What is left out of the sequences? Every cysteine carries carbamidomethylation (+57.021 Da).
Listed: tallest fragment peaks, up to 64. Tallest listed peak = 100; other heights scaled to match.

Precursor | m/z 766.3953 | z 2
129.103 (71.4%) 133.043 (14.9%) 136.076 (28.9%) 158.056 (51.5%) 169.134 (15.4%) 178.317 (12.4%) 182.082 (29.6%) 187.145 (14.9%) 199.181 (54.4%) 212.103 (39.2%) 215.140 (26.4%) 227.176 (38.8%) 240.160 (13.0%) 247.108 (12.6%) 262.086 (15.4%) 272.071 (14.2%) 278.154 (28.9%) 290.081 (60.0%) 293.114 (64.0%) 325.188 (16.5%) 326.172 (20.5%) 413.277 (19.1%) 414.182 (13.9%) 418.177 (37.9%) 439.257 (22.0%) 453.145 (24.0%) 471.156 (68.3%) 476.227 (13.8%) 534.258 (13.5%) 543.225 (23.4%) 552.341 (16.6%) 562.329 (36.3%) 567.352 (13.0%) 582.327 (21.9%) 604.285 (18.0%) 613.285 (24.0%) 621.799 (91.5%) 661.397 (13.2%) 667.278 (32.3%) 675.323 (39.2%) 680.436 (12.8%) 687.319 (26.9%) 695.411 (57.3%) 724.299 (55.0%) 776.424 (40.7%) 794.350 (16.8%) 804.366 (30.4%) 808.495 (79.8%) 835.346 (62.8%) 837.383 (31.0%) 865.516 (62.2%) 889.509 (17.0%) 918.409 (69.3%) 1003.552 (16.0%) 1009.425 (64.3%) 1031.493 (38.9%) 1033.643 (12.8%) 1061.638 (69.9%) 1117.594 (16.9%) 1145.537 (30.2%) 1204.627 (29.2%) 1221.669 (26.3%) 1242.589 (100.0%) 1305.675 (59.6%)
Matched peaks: imm. C(cam) = 133.043, imm. Y = 136.076, y1 = 182.082, y2-H2O = 293.114, internal-PDL = 326.172, internal-GPVC = 414.182, internal-PDLI = 439.257, y3-H2O = 453.145, y3 = 471.156, internal-PDLIL = 552.341, b6 = 582.327, y5 = 667.278, b7 = 695.411, y6 = 724.299, b8 = 808.495, y7 = 837.383, b9 = 865.516, a11 = 1033.643, b11 = 1061.638, b12 = 1221.669
Best match: GAKPDLILGPVCEY
Conf.: 99%
Chemical formula: C69H110N16O21S; Calculated mass: 1530.7752 Da; Matched intensity: 34%; Backbone bonds with an ion: 7 of 13; Peptide ends: one end was not made by the enzyme; Order taken from the database: G1-L6, P10-V11

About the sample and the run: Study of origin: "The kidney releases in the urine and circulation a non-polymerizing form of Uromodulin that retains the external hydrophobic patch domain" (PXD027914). The sample material stems from Homo sapiens. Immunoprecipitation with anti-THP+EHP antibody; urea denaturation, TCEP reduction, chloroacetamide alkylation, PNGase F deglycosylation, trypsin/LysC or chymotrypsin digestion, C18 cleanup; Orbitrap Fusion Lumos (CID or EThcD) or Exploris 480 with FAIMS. The sample: method: Orbitrap Fusion Lumos, chymotrypsin digest, EThcD. The peptides result from digestion with chymotrypsin. The technique used to fragment the peptides was HCD.